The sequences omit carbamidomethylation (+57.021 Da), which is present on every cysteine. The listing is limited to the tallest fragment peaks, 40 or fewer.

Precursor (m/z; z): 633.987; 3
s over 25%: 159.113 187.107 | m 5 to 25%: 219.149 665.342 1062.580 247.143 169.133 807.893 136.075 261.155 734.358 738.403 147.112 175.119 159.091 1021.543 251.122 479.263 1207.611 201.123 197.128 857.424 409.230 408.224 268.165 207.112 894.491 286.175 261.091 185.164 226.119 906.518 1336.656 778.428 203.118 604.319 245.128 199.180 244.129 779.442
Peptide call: SVVFMEWDKIWAFNK, probability 99%
Modified residues: none
Elemental formula: C92H130N20O22S
Calculated monoisotopic mass: 1898.9389 Da
Share of listed intensity explained: 69%
Bonds covered: 13 of 14
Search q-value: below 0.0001
Measured neutral mass: 1898.939 Da
Residues whose order the peaks leave open: S1-V2
What each peak is:
147.112 y1+
261.155 y2+
408.224 y3+
479.263 y4+
665.342 y5+
778.428 y6+
906.518 y7+
1021.543 y8+
1207.611 y9+
604.319 y9++
1336.656 y10+
734.358 y11++
807.893 y12++
857.424 y13++
187.107 b2+
286.175 b3+
244.129 y2-NH3+
268.165 b3-H2O+
159.113 a2+
219.149 internal VF-CO
247.143 internal VF
261.091 internal ME
159.091 imm. W

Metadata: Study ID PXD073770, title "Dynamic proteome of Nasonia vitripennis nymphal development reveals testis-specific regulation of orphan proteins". The analysed material came from Nasonia vitripennis. Cleaved with trypsin. MS used: Q Exactive HF.